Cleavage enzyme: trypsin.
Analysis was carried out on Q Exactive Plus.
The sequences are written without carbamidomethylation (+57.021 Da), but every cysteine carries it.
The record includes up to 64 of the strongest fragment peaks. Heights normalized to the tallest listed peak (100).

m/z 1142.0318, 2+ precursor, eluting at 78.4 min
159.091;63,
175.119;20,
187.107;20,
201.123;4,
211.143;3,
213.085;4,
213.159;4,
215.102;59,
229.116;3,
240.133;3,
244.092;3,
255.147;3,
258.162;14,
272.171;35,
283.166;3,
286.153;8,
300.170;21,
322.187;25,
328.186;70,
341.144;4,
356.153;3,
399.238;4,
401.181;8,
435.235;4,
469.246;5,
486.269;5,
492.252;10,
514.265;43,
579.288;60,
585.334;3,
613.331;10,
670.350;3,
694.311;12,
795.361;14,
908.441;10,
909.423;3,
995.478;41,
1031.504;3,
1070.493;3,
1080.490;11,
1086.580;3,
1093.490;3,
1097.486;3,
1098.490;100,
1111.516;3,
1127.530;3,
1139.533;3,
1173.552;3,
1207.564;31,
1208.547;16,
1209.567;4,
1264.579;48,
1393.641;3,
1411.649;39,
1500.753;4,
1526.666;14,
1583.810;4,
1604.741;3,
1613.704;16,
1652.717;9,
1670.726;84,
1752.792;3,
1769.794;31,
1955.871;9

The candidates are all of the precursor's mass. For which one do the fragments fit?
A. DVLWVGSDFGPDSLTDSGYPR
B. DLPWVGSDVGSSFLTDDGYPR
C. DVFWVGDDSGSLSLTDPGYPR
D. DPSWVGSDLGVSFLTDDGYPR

The answer is DVLWVGSDFGPDSLTDSGYPR, option A.

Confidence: 99%
Labelled peaks: immonium W 159.091; y1 175.119; a2 187.107; int SL 201.123; int PD 213.085; int VL 213.159; b2 215.102; y2-NH3 255.147; int WV-CO 258.162; y2 272.171; int WV 286.153; int LW 300.170; b3 328.186; int VLW 399.238; y3 435.235; a4 486.269; y4 492.252; b4 514.265; y5 579.288; a5 585.334; b5 613.331; b6 670.350; y6 694.311; y7 795.361; y8 908.441; y9 995.478; b11 1173.552; y11 1207.564; y12 1264.579; y13-H2O 1393.641; y13 1411.649; y14 1526.666; y15 1613.704; y16-H2O 1652.717; y16 1670.726; y17 1769.794; y18 1955.871